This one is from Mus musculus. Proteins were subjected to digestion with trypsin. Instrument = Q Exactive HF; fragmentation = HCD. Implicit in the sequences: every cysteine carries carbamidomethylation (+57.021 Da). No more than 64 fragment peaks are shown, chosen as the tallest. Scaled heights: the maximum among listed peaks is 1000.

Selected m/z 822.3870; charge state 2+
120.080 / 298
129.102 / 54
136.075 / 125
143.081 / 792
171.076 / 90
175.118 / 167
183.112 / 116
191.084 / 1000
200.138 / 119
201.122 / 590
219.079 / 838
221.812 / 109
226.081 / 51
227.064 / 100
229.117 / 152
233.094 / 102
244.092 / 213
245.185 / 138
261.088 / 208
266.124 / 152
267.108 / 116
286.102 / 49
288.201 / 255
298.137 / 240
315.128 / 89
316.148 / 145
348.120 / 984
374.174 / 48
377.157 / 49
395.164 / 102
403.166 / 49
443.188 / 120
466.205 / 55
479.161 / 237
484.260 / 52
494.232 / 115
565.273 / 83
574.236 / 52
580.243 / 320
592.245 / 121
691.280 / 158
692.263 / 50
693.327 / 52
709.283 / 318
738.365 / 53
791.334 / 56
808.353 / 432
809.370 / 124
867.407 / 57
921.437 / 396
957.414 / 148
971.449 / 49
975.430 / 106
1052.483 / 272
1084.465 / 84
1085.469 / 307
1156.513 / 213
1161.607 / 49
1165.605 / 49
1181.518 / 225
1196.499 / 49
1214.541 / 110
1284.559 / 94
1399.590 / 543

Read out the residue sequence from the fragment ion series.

The precursor, m/z 822.3870 with charge state 2+, has neutral mass 1642.759 Da.

b ladder, read from the N-terminal end, beginning with a proton (1.007):
b2 219.079: +218.072 = maybe A + M(+15.99), or M + S; order not shown
b3 348.120: +129.041 = E
b4 479.161: +131.041 = M
b5 592.245: +113.084 = L/I
b ion 957.414: +365.169 = an unread stretch
b ion 1085.469: +128.055 = Q
b ion 1156.513: +71.044 = A
b ion 1284.559: +128.046 = Q
b ion 1399.590: +115.031 = D
From the end of the b ladder to the whole peptide (MH+, less water): 226.17 = a mass that would fit L/I + L/I

Sequence with mass gaps: [218.072 Da]EML[365.169 Da]QAQD[226.17 Da]. L stands for leucine or isoleucine, which have the same mass.

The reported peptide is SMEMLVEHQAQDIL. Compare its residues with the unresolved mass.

Gap 218.072 -> SM (218.073)
Gap 365.169 -> VEH (365.170)
Gap 226.17 -> IL (226.168)
The whole peptide comes to 1642.769 Da, against 1642.759 measured.

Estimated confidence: 99%
Assigned peaks: 245.185 y2, 1165.605 y10, 219.079 b2, 348.120 b3, 479.161 b4, 592.245 b5, 957.414 b8, 1085.469 b9, 1156.513 b10, 1284.559 b11, 1399.590 b12, 574.236 b5-H2O, 191.084 a2, 315.128 int AQD, 374.174 int EML, 377.157 int EHQ-H2O, 395.164 int EHQ, 443.188 int QAQD, 466.205 int EHQA, 494.232 int VEHQ